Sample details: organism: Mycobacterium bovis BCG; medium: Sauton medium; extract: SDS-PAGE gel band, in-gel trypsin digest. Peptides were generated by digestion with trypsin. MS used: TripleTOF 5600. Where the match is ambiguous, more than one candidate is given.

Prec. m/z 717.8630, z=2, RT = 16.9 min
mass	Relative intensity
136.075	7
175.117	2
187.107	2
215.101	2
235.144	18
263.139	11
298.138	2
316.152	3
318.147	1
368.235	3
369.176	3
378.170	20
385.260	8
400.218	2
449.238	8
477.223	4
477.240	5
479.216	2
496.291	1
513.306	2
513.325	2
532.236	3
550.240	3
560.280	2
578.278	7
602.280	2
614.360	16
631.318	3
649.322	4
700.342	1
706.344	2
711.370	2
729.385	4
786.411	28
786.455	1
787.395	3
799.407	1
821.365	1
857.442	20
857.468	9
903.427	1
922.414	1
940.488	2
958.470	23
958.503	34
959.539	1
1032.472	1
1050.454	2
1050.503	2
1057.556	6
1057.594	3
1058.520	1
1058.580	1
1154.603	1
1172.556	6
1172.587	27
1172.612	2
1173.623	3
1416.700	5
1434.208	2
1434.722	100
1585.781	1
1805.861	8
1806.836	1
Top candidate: YVDVTAGDTQPLR (firm, 99%)
Calculated monoisotopic mass: 1433.7151 Da | Precursor error: -2.5 ppm | Cleavages seen: 10 of 12 | Peptide ends: one end was not made by the enzyme
Annotation:
175.117 y1
385.260 y3
513.306 y4
614.360 y5
729.385 y6
786.411 y7
857.442 y8
958.503 y9
1057.556 y10
1172.587 y11
263.139 b2
378.170 b3
477.240 b4
578.278 b5
649.322 b6
706.344 b7
821.365 b8
922.414 b9
1050.454 b10
368.235 y3-NH3
496.291 y4-NH3
711.370 y6-H2O
940.488 y9-H2O
1154.603 y11-H2O
560.280 b5-H2O
631.318 b6-H2O
1032.472 b10-H2O
235.144 a2
449.238 a4
1434.722 parent
187.107 int VD-CO
215.101 int VD
298.138 int DVT-H2O
316.152 int DVT
136.075 Y immonium